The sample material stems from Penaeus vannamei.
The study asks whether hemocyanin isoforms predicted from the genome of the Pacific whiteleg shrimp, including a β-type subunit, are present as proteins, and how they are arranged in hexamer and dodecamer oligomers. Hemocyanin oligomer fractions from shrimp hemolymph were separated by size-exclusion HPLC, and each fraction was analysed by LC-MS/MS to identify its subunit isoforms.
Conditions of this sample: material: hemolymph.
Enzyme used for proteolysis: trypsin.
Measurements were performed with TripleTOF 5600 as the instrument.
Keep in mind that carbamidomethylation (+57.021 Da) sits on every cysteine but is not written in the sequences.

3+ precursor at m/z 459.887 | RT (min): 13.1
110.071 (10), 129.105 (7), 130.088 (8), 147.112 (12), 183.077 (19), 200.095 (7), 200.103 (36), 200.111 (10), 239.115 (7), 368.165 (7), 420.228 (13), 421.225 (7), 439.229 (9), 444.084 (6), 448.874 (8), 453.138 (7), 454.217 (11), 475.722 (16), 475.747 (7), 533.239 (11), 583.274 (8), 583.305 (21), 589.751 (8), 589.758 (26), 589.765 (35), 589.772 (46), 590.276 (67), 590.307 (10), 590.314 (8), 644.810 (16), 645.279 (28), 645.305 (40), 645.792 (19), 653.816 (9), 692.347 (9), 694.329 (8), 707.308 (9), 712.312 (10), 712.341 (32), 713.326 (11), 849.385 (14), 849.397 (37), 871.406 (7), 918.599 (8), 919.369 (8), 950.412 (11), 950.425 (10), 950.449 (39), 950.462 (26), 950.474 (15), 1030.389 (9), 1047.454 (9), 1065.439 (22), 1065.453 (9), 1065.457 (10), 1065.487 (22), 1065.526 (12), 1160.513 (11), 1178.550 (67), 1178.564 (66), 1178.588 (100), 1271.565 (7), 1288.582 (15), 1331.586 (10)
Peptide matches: {"AQLDTHEYCLK": "99%"}
Modifications: only the fixed ones
Molecular formula: C59H92N16O20S
Calculated monoisotopic mass: 1376.6395 Da
Intensity explained: 45%
Cleavages seen: 8 of 10
Source protein: TEP1-F (C7M84_021514, A0A3R7PBU1)
Annotation: 110.071 (H immonium), 130.088 (y1-NH3), 147.112 (y1), 183.077 (b2-NH3), 200.103 (b2), 420.228 (y3), 454.217 (prec-NH3^3+), 475.722 (y7^2+), 533.239 (y8^2+), 589.772 (y9^2+), 590.276 (y9^2+ 13C), 644.810 (y10-H2O^2+), 645.305 (y10-NH3^2+), 653.816 (y10^2+), 694.329 (y5-H2O), 712.341 (y5), 849.397 (y6), 950.449 (y7), 1047.454 (y8-H2O), 1065.457 (y8), 1178.550 (y9), 1288.582 (y10-H2O)